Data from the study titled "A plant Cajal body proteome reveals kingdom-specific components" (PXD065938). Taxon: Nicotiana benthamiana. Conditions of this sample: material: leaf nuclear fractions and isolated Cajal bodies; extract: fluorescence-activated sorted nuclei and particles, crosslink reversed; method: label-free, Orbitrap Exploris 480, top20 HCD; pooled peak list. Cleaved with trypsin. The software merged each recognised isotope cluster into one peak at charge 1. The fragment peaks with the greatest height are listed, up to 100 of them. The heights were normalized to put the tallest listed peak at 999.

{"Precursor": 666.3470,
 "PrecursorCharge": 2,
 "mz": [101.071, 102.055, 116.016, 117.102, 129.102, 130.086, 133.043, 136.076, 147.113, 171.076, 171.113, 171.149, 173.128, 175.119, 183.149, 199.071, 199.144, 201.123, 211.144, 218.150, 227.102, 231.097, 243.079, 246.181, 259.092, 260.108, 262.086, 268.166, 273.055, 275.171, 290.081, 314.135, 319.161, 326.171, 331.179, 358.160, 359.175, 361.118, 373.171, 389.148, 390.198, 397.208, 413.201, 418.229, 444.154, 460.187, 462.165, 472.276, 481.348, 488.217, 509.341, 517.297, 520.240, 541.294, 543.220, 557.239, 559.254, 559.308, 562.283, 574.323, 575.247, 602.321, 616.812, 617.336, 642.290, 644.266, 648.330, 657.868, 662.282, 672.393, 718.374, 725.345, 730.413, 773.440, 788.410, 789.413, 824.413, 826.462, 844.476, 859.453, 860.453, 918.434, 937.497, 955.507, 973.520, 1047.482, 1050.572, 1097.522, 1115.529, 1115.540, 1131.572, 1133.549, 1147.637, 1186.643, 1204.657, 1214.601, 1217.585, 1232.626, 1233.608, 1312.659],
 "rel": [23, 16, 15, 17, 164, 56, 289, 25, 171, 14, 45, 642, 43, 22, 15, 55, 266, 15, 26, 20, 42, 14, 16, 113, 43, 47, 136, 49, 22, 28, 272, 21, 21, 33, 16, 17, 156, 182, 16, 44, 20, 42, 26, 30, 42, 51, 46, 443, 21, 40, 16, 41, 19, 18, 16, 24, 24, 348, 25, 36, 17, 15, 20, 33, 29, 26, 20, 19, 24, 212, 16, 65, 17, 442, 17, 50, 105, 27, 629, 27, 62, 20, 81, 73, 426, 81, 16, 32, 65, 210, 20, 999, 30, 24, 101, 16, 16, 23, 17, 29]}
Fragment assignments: 147.113 is y1, 246.181 is y2, 472.276 is y4, 559.308 is y5, 672.393 is y6, 773.440 is y7, 844.476 is y8, 973.520 is y9, 1133.549 is y10, 1232.626 is y11, 616.812 is y11++, 199.144 is b2, 359.175 is b3, 488.217 is b4, 559.254 is b5, 129.102 is y1-H2O, 130.086 is y1-NH3, 541.294 is y5-H2O, 826.462 is y8-H2O, 955.507 is y9-H2O, 1115.540 is y10-H2O, 1214.601 is y11-H2O, 642.290 is b6-H2O, 171.149 is a2, 331.179 is a3, 173.128 is internal-LS-CO, 201.123 is internal-LS, 227.102 is internal-PE, 260.108 is internal-VC(+57.02), 262.086 is internal-C(+57.02)E-CO, 290.081 is internal-C(+57.02)E, 314.135 is internal-SPE, 326.171 is internal-PEV, 361.118 is internal-C(+57.02)EA, 389.148 is internal-VC(+57.02)E, 413.201 is internal-SPEV, 460.187 is internal-VC(+57.02)EA, 462.165 is internal-C(+57.02)EAT, 102.055 is imm E, 133.043 is imm C(cam)
Candidate peptides: {"VVC(+57.02)EATLSPEVK": 0.99}
Mods: carbamidomethylation on C3; Chemical formula: C57H98N14O20S; Theoretical neutral mass: 1330.6803 Da; Precursor mass error: -0.6 ppm; Matched intensity: 78%; Neutral mass: 1330.679 Da